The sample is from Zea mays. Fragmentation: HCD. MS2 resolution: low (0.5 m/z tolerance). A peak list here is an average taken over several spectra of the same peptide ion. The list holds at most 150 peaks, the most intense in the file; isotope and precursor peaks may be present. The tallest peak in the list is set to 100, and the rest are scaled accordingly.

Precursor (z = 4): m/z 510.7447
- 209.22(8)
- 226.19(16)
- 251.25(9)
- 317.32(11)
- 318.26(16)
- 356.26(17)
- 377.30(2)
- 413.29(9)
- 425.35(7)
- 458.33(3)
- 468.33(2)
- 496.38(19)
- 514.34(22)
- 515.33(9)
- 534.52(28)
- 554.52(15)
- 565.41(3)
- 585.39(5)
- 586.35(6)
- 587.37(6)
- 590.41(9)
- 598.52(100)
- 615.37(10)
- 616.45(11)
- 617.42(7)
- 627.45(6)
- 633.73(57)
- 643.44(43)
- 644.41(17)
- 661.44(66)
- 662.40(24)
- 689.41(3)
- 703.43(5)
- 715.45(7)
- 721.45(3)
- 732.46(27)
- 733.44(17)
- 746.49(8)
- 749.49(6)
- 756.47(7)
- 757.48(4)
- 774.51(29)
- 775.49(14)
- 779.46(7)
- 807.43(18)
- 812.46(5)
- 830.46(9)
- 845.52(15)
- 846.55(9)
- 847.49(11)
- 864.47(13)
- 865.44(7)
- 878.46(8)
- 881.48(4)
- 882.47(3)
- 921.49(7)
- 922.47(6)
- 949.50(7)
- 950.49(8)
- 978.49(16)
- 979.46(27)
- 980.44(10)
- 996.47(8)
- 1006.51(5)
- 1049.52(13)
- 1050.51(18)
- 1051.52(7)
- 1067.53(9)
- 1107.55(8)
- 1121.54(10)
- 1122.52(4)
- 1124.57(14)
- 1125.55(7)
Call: AFHGTFIAAGGYDREEGNK [0.99]
Chemical formula: C90H130N26O29
Share of listed intensity explained: 66%
Order taken from the database: A1-H3, G11-Y12, R14-E16, G17-K19
Marked peaks:
  598.52 y11 2+
  661.44 b6
  633.73 y12 2+
  643.44 b6-H2O
  774.51 b7
  534.52 y9 2+
  732.46 y6
  662.40 b6 13C
  514.34 b5
  496.38 b5-H2O
  1050.51 y9-NH3
  356.26 b3
  644.41 b6-H2O 13C
  318.26 y3
  845.52 b8
  775.49 b7 13C
  1124.57 y10
  1049.52 y9-H2O
  847.49 y7
  413.29 b4
  1067.53 y9
  515.33 b5 13C
  846.55 b8 13C
  830.46 y7-NH3
  746.49 a7
  1107.55 y10-NH3
  1125.55 y10 13C
  715.45 y6-NH3
  1051.52 y9-NH3 13C
  756.47 b7-H2O
  757.48 b7-H2O 13C
  881.48 b17-H2O 2+